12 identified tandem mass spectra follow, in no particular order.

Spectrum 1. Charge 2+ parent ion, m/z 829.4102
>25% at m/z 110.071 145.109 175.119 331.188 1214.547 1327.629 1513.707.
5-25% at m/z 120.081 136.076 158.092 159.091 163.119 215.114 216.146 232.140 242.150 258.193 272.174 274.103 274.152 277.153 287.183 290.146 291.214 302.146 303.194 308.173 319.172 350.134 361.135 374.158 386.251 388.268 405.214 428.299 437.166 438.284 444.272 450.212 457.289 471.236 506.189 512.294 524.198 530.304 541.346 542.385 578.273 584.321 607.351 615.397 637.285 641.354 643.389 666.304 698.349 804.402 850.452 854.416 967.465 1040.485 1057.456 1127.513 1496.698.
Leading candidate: [iTRAQ4plex]-WISSGEYIQMSGR
Match confidence: almost certain
Annotated peaks:
- cleaved tag, 145.109
- b1, 331.188
- y11, 1214.547
- y1, 175.119
- y12, 1327.629
- immonium Y, 136.076
- y7, 854.416
- y10, 1127.513
- y1-NH3, 158.092
- b6, 804.402
- y9, 1040.485
- b7, 967.465
- internal GEY, 350.134
- a1, 303.194
- b2, 444.272
- immonium W, 159.091
- y2-NH3, 215.114
- y4, 450.212
- y2, 232.140
- internal YIQ, 405.214
- internal SSGE, 361.135
- internal SGE, 274.103
- y3, 319.172
- y5, 578.273
- internal IQ, 242.150
- internal SGEY, 437.166
- y3-NH3, 302.146
- internal YI, 277.153

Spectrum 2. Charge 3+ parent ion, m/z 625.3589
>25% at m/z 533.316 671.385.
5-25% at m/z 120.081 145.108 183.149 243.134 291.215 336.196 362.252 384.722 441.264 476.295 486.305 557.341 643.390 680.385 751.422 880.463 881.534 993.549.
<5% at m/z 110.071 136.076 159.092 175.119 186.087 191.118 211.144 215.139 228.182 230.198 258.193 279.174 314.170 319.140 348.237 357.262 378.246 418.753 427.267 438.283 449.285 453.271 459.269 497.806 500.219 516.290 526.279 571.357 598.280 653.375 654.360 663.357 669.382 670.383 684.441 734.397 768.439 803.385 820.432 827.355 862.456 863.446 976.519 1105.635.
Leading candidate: [iTRAQ4plex]-IVEANPLLEAFGNAK[iTRAQ4plex]
Match confidence: almost certain
Annotated peaks:
- b5, 671.385
- y4, 533.316
- b4, 557.341
- y1, 291.215
- y5, 680.385
- y2, 362.252
- immonium F, 120.081
- y6, 751.422
- b3, 486.305
- y7, 880.463
- y8, 993.549
- y3, 476.295
- internal PL-CO, 183.149
- a5, 643.390
- internal LE, 243.134
- cleaved tag, 145.108
- b6, 768.439
- b2, 357.262
- b1, 258.193
- y7-H2O, 862.456
- internal PL, 211.144
- y4-NH3, 516.290
- y7-NH3, 863.446
- internal LE-CO, 215.139
- y3-NH3, 459.269
- b5-NH3, 654.360
- internal LEA, 314.170
- internal AN, 186.087
- b9-H2O, 1105.635
- a1, 230.198
- y5-NH3, 663.357
- internal PLLE, 453.271
- b5-H2O, 653.375
- y6-NH3, 734.397
- internal FGN, 319.140
- y8-NH3, 976.519

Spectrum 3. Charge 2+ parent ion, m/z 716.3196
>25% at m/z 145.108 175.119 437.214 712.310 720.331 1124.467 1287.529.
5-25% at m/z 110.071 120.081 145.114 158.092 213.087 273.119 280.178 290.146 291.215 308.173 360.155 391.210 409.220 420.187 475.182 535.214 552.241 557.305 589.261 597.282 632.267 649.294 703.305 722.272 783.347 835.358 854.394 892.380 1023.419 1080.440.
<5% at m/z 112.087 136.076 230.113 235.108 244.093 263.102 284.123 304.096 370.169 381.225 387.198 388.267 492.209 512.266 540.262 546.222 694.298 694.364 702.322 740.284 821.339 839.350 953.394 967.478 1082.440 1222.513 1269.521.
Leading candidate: [iTRAQ4plex]-YTMGDAPDFDR
Match confidence: almost certain
Annotated peaks:
- y6, 720.331
- y1, 175.119
- y3, 437.214
- b5, 712.310
- y10, 1124.467
- cleaved tag, 145.108
- b1, 308.173
- y8, 892.380
- y9, 1023.419
- y5-NH3, 632.267
- y5, 649.294
- internal PD, 213.087
- b2, 409.220
- a1, 280.178
- internal PDFD, 475.182
- y2-NH3, 273.119
- y1-NH3, 158.092
- b6, 783.347
- y4-NH3, 535.214
- y6-NH3, 703.305
- immonium F, 120.081
- y3-NH3, 420.187
- b2-H2O, 391.210
- b4, 597.282
- y2, 290.146
- y4, 552.241
- internal PDF, 360.155
- y7, 835.358
- internal DAP, 284.123
- y6-H2O, 702.322
- b3, 540.262
- internal DF, 263.102
- b5-H2O, 694.298
- a3, 512.266
- immonium Y, 136.076
- immonium R-NH3, 112.087
- a2, 381.225
- internal MGD, 304.096
- internal DF-CO, 235.108
- internal GDA, 244.093

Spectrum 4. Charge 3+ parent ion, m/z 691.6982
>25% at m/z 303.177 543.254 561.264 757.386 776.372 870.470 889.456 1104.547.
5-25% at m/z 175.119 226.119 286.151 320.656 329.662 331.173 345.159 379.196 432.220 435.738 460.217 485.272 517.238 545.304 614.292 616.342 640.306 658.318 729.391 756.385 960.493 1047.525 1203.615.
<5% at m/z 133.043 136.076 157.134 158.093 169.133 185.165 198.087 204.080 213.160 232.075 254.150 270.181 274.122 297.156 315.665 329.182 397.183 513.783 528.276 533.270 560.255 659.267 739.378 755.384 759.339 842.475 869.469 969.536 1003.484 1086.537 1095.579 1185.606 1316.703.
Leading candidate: [iTRAQ4plex]-GEETPVIVGSALC[Carbamidomethyl]ALEQR
Match confidence: almost certain
Annotated peaks:
- b6, 757.386
- b4, 561.264
- b7, 870.470
- y6, 776.372
- y10, 1104.547
- b4-H2O, 543.254
- y7, 889.456
- y2, 303.177
- y5, 616.342
- b3, 460.217
- y3, 432.220
- y11, 1203.615
- y4, 545.304
- y1, 175.119
- y8, 960.493
- y9, 1047.525
- a6, 729.391
- b5, 658.318
- internal ALC[Carbamidomethyl], 345.159
- b5-H2O, 640.306
- y2-NH3, 286.151
- b2, 331.173
- b8, 969.536
- a7, 842.475
- internal C[Carbamidomethyl]A, 232.075
- internal VI-CO, 185.165
- y10-H2O, 1086.537
- y11-H2O, 1185.606
- internal VI, 213.160
- immonium C(cam), 133.043
- b10-H2O, 1095.579
- a4, 533.270
- y12, 1316.703
- internal LC[Carbamidomethyl], 274.122
- internal IVG, 270.181
- internal C[Carbamidomethyl]A-CO, 204.080
- b6-H2O, 739.378
- y1-NH3, 158.093
- y4-NH3, 528.276
- y6-NH3, 759.339
- internal GSAL, 329.182

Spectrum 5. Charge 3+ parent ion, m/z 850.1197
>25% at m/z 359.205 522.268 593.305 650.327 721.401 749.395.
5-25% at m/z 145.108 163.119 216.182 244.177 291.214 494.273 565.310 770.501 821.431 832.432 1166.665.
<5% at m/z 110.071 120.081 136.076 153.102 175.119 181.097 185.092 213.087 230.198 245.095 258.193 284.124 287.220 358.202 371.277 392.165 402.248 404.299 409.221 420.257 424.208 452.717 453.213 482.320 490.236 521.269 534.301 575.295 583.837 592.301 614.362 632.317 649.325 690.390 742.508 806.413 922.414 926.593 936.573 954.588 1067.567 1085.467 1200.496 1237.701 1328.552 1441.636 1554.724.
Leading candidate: [iTRAQ4plex]-RVVVTAPSPDAPM[Oxidation]FVMGVNEK[iTRAQ4plex]
Match confidence: highly likely
Annotated peaks:
- cleaved tag, 145.108
- y1, 291.214
- b10, 1166.665
- y6, 821.431
- b6, 770.501
- y5, 690.390
- b14-NH3++, 806.413
- y3, 534.301
- a6, 742.508
- immonium F, 120.081
- y2, 420.257
- a8, 926.593
- b8, 954.588
- b8-H2O, 936.573
- b11, 1237.701
- y2-H2O, 402.248
- b10++, 583.837
- b3-NH3, 482.320
- y8, 1067.567

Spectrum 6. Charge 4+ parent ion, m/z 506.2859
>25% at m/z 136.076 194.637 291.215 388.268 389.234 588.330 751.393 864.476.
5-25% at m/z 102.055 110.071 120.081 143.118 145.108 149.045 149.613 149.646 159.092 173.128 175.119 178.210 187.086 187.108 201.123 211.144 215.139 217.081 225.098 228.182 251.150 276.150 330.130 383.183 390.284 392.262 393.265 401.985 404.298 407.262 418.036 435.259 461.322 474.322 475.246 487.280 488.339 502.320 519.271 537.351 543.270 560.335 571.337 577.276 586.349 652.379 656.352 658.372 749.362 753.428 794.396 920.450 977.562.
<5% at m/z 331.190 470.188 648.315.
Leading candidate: [iTRAQ4plex]-VC[Carbamidomethyl]ALYILAGTVDDVPK[iTRAQ4plex]
Match confidence: highly likely
Annotated peaks:
- y1, 291.215
- y2, 388.268
- b5, 751.393
- b4, 588.330
- b6, 864.476
- immonium Y, 136.076
- y2++, 194.637
- cleaved tag, 145.108
- b3, 475.246
- internal TV-CO, 173.128
- internal TV, 201.123
- a4, 560.335
- internal VDD, 330.130
- b7, 977.562

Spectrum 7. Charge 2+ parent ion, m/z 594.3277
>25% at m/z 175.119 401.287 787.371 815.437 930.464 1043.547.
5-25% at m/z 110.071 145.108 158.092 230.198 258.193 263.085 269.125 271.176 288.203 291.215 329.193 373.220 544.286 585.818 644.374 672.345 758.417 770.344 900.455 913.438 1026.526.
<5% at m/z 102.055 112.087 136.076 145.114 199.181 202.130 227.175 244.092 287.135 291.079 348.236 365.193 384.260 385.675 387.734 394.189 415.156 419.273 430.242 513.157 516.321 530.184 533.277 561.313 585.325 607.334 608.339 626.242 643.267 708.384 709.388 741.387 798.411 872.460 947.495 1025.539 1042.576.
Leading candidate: [iTRAQ4plex]-LDGNQDLIR
Match confidence: almost certain
Annotated peaks:
- y1, 175.119
- y7, 815.437
- y8, 930.464
- y3, 401.287
- b6, 787.371
- cleaved tag, 145.108
- b2, 373.220
- b4, 544.286
- b7, 900.455
- y1-NH3, 158.092
- a1, 230.198
- b1, 258.193
- b5, 672.345
- parent-NH3++, 585.818
- y8-NH3, 913.438
- y2-NH3, 271.176
- b6-NH3, 770.344
- y2, 288.203
- y5, 644.374
- y6, 758.417
- internal LI-CO, 199.181
- internal DGNQ, 415.156
- y7-NH3, 798.411
- immonium R-NH3, 112.087
- y6-NH3, 741.387
- internal QD, 244.092
- a7, 872.460
- parent-H2O++, 585.325
- y3-NH3, 384.260
- internal LI, 227.175
- b3, 430.242

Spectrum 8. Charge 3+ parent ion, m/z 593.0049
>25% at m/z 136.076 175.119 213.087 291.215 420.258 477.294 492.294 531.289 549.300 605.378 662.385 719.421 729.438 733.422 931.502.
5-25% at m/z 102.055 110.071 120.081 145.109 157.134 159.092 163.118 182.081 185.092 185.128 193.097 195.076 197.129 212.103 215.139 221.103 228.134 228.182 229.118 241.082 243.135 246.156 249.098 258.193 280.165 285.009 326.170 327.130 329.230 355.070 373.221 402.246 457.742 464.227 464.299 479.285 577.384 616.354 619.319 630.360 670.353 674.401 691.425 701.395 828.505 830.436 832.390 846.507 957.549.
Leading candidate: [iTRAQ4plex]-LAYINPDLALEEK[iTRAQ4plex]
Match confidence: almost certain
Annotated peaks:
- y1, 291.215
- b5, 719.421
- b3, 492.294
- internal PD, 213.087
- y2, 420.258
- y3, 549.300
- b7, 931.502
- b4, 605.378
- y4, 662.385
- y5, 733.422
- y3-H2O, 531.289
- immonium Y, 136.076
- a3, 464.299
- cleaved tag, 145.109
- y2-H2O, 402.246
- b2, 329.230
- y6, 846.507
- internal PDL, 326.170
- immonium E, 102.055
- internal PD-CO, 185.092
- b1, 258.193
- a4, 577.384
- internal LA-CO, 157.134
- internal LE-CO, 215.139
- internal LA, 185.128
- internal LE, 243.135
- internal DL, 229.118
- internal IN, 228.134
- internal NP, 212.103
- internal NPD, 327.130
- a5, 691.425

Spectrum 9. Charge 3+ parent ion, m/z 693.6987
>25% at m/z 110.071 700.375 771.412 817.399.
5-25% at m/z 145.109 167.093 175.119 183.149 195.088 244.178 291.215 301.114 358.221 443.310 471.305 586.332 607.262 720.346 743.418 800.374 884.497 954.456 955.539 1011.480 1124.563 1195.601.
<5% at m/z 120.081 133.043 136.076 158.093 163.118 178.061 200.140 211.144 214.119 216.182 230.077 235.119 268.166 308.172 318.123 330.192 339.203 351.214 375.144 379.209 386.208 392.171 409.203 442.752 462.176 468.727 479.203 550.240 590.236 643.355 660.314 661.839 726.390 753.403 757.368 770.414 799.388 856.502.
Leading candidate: [iTRAQ4plex]-VNIDGGAIALGHPLGASGC[Carbamidomethyl]R
Match confidence: almost certain
Annotated peaks:
- y8, 817.399
- b7, 771.412
- immonium H, 110.071
- b6, 700.375
- y6, 607.262
- b8, 884.497
- b4, 586.332
- y10, 1011.480
- y7, 720.346
- b9, 955.539
- b2, 358.221
- cleaved tag, 145.109
- internal GH-CO, 167.093
- b3, 471.305
- y1, 175.119
- y8-NH3, 800.374
- internal PL-CO, 183.149
- a7, 743.418
- a3, 443.310
- y12, 1195.601
- y11, 1124.563
- b1, 244.178
- y9, 954.456
- internal GH, 195.088
- internal DGGA, 301.114
- internal PLG, 268.166
- y8-H2O, 799.388
- a1, 216.182
- internal HP, 235.119
- y4, 479.203
- y9-H2O++, 468.727
- b5, 643.355
- internal PLGA, 339.203
- y5, 550.240
- y8++, 409.203
- internal LGH, 308.172
- a8, 856.502
- y6-NH3, 590.236
- internal DGG, 230.077
- y4-NH3, 462.176
- internal PL, 211.144
- y2-NH3, 318.123
- y1-NH3, 158.093
- y3-NH3, 375.144
- b7-H2O, 753.403
- immonium C(cam), 133.043
- internal ALGH, 379.209
- y3, 392.171

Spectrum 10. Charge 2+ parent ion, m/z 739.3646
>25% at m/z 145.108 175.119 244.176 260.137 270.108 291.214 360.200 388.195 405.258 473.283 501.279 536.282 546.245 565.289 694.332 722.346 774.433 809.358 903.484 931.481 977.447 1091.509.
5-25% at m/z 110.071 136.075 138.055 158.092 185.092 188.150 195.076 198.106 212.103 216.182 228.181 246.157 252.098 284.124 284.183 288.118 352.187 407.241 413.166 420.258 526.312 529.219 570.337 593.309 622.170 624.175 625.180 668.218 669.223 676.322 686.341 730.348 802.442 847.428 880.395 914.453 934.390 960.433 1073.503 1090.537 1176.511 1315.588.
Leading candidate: [iTRAQ4plex]-DQLPADEC[Carbamidomethyl]NK[iTRAQ4plex]
Match confidence: almost certain
Annotated peaks:
- y7, 977.447
- b2, 388.195
- y1, 291.214
- cleaved tag, 145.108
- b1, 260.137
- y4, 694.332
- a2, 360.200
- y2, 405.258
- b3, 501.279
- a3, 473.283
- y3, 565.289
- y5, 809.358
- y4-H2O, 676.322
- internal PAD, 284.124
- y6, 880.395
- internal PADE, 413.166
- y8-NH3, 1073.503
- y8, 1090.537

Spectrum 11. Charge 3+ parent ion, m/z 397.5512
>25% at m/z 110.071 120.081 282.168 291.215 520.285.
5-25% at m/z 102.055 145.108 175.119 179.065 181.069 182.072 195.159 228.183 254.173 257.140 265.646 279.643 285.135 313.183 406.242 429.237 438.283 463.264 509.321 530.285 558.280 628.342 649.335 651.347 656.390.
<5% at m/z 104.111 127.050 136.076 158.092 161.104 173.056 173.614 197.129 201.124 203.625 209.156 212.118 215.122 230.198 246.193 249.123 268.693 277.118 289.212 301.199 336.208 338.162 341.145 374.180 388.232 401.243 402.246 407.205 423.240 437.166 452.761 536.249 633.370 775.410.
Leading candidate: [iTRAQ4plex]-HFELGGDK[iTRAQ4plex]
Match confidence: almost certain
Annotated peaks:
- y1, 291.215
- immonium F, 120.081
- y4, 520.285
- b1, 282.168
- immonium H, 110.071
- cleaved tag, 145.108
- b3, 558.280
- y3, 463.264
- y2, 406.242
- b2, 429.237
- immonium E, 102.055
- b3++, 279.643
- a3, 530.285
- a1, 254.173
- y5, 633.370
- b2++, 215.122
- y2++, 203.625
- internal GD, 173.056
- y2-H2O, 388.232
- internal FE, 277.118
- a2, 401.243
- internal FE-CO, 249.123

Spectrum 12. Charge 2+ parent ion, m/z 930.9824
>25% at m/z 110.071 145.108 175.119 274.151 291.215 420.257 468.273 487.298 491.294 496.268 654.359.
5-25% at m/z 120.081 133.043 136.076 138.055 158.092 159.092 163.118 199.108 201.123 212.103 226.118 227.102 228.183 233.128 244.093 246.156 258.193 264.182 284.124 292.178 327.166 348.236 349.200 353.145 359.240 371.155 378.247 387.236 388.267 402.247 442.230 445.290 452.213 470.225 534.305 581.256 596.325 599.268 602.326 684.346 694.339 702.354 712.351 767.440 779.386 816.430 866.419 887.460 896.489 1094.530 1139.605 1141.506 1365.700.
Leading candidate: [iTRAQ4plex]-FGFPEGSVELYAEK[iTRAQ4plex]
Match confidence: almost certain
Annotated peaks:
- a3, 468.273
- y1, 291.215
- cleaved tag, 145.108
- b3, 496.268
- y3, 491.294
- y4, 654.359
- y2, 420.257
- immonium Y, 136.076
- b1, 292.178
- y2-H2O, 402.247
- internal PEG, 284.124
- internal PE, 227.102
- immonium F, 120.081
- y5, 767.440
- internal PEGSVE, 599.268
- b2, 349.200
- internal PE-CO, 199.108
- internal PEGS, 371.155
- y6, 896.489
- b9, 1094.530
- a1, 264.182
- y11, 1365.700
- b7, 866.419
- y9, 1139.605
- internal PEGSV, 470.225
- b6, 779.386

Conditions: The sample was obtained from Mus musculus. Cmtm4 knockout mice made by CRISPR-Cas9 show male infertility. Sperm proteins from pooled knockout and wild-type mice were compared by iTRAQ-labelled quantitative proteomics. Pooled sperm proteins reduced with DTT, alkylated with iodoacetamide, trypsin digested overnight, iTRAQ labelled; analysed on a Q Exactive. Experimental condition: material: sperm; itraq mix: Cmtm4 knockout and wild type. Digestion was done with trypsin. For these measurements the instrument was Q Exactive.